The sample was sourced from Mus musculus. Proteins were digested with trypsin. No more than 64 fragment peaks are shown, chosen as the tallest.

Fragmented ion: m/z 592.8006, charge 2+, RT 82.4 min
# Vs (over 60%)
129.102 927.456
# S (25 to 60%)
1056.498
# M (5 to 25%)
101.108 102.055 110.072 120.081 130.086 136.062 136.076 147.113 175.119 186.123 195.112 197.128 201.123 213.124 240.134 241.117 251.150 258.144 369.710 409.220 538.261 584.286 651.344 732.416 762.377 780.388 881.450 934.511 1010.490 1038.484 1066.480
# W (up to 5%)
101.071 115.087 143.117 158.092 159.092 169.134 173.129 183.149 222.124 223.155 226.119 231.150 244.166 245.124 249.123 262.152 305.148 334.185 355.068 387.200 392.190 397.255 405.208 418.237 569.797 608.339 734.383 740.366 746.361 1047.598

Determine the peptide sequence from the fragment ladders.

The precursor's neutral mass is 1183.587 Da, given m/z 592.8006 and charge 2+.

The y series goes from the C-terminus, and its starting value is water plus a proton (19.018):
y1 175.119: +156.101 = R
y2 262.152: +87.033 = S
y3 409.220: +147.068 = F
y4 538.261: +129.041 = E
y5 651.344: +113.083 = L/I
y6 780.388: +129.044 = a gap consistent with E
y7 927.456: +147.068 = F
y8 1056.498: +129.042 = E
From the final y ion to the whole peptide (MH+): 128.10 = K

b series, N-terminal residue first, counted from a proton (1.007):
b2 258.144: +257.137 = tentatively E + K, or R + T, order unknown
b3 405.208: +147.064 = F
b? 1010.490: +605.282 = a stretch that the mass alone does not identify
MH+ minus water minus the last b ion: 156.09 = R

Reading, N- to C-terminus: KEF<gap 129.044>LEFSR (unresolved stretches are given as masses). L stands for leucine or isoleucine, which have the same mass.

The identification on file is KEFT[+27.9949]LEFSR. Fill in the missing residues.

T[+27.9949] accounts for the 129.044 gap (calc. 129.043).
Peptide mass: 1183.587 Da (calculated).

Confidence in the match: 90%
Labelled peaks: 101.11 [a1], 102.06 [immonium E], 120.08 [immonium F], 158.09 [y1-17], 175.12 [y1], 240.13 [b2-18], 241.12 [b2-17], 245.12 [y2-17], 258.14 [b2], 262.15 [y2], 387.20 [b3-18], 392.19 [y3-17], 405.21 [b3], 409.22 [y3], 538.26 [y4], 584.29 [p-17^2], 651.34 [y5], 762.38 [y6-18], 780.39 [y6], 927.46 [y7], 1010.49 [b8], 1038.48 [y8-18], 1056.50 [y8]